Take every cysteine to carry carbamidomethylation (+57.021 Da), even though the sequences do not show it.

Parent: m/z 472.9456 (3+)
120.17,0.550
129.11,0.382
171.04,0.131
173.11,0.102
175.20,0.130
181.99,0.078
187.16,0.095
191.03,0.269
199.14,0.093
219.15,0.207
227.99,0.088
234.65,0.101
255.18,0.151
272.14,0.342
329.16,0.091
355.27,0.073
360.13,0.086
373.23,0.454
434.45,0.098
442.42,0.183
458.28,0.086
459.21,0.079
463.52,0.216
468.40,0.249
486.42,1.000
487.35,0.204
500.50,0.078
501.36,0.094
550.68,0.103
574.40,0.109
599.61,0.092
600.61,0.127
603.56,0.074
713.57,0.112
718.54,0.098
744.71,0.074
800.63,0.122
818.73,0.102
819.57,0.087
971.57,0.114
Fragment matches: [(175.20, "y1"), (272.14, "y2"), (373.23, "y3"), (187.16, "y3++"), (599.61, "y5"), (971.57, "y9"), (550.68, "y10++"), (219.15, "b2"), (255.18, "y2-NH3"), (355.27, "y3-H2O"), (468.40, "y4-H2O"), (191.03, "a2"), (486.42, "y4 or y9++"), (120.17, "imm(F)")]
Hits:
#1 FAVKPTSSILTPR [firm, 99%]
Precursor mass error: +0.9 ppm
Explained intensity: 55%
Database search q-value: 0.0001
Protein match: Chorismate synthase (aroC, A9W6U7)
Location: 301-313
Precursor neutral mass: 1415.815 Da

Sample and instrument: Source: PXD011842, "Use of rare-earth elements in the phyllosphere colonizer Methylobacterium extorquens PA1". Biological source: Methylorubrum extorquens PA1. The sample: strain: PA1; material: bacterial cells. Proteolysis was carried out with trypsin. Acquired on Orbitrap Fusion with HCD. The fragment scans are low resolution (about ±0.5 m/z).